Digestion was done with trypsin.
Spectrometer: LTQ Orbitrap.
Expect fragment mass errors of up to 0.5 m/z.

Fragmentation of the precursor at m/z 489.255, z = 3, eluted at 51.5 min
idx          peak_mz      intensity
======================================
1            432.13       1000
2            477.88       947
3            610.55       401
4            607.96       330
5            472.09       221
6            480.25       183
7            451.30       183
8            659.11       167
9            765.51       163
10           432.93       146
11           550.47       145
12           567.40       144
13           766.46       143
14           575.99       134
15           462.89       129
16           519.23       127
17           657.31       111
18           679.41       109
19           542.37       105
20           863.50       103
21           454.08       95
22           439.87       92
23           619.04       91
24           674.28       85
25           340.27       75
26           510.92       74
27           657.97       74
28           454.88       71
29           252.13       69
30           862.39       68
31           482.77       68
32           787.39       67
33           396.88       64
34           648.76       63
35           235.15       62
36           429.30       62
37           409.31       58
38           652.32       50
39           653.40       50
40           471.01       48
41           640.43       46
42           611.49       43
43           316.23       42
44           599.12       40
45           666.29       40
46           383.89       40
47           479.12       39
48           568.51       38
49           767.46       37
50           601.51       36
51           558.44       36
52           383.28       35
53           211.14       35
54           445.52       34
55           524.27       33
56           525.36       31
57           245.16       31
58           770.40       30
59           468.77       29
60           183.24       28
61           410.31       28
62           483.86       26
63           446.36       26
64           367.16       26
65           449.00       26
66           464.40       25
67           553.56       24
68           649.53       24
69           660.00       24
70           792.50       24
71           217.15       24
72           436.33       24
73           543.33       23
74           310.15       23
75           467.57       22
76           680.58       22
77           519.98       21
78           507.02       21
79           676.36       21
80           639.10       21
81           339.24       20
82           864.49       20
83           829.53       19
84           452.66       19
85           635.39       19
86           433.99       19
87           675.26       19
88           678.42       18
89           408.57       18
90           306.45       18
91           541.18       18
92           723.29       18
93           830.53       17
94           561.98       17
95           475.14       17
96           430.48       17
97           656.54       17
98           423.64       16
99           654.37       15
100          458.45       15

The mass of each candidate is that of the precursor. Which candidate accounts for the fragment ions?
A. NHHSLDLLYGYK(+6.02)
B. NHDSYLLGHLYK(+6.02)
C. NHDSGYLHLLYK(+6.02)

NHDSGYLHLLYK(+6.02), candidate C. Matched b and y ion counts: 8 for A, 12 for B and 22 for C.

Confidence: 0.99
Assigned peaks:
mz,ion
477.88,y7^2+
607.96,y10^2+
451.30,y11^3+
550.47,y9^2+
575.99,b10^2+
462.89,b8^2+
519.23,b9^2+
657.31,b11^2+
679.41,y5
542.37,y4
454.08,b4
674.28,b6
252.13,b2
787.39,b7
429.30,y3
316.23,y2
367.16,b3
792.50,y6
543.33,y4 iso1
680.58,y5 iso1
675.26,b6 iso1
430.48,y3 iso1